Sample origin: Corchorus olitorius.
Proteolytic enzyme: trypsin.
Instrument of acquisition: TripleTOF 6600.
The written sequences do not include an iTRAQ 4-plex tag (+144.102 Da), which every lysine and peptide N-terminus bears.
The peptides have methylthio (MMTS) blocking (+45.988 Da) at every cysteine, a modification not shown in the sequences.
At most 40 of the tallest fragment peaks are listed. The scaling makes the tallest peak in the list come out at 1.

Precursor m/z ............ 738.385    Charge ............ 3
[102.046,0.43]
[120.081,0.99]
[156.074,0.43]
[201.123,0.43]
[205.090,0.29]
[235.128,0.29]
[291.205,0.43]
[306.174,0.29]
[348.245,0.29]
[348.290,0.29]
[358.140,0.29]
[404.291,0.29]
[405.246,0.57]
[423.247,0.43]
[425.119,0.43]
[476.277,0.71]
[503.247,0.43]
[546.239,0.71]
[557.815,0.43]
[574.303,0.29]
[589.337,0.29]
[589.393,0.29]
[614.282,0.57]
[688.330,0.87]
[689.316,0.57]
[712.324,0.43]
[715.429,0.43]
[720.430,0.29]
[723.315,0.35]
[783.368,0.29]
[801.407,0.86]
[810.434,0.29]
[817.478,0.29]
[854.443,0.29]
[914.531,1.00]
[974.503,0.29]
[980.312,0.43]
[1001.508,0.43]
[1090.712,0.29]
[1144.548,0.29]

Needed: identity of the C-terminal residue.
Lysine [K].

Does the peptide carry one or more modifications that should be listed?
No reportable modification.

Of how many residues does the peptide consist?
20 residues.

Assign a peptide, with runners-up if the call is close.
GWDQGILGGDGVPPMLAGGK
Reliability: 0.90

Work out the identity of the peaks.
291.205  y(1)+
348.245  y(2)+
405.246  y(3)+
476.277  y(4)+
503.247  b(3)+
589.393  y(5)+
614.282  b(4)-NH3+
688.330  b(5)+
720.430  y(6)+
783.368  b(6)-H2O+
801.407  b(6)+
817.478  y(7)+
914.531  y(8)+

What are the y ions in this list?
y1, y2, y3, y4, y5, y6, y7 and y8.

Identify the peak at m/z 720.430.
The ion y(6)+ accounts for m/z 720.430: the last 6 residues (MLAGGK), charge 1+.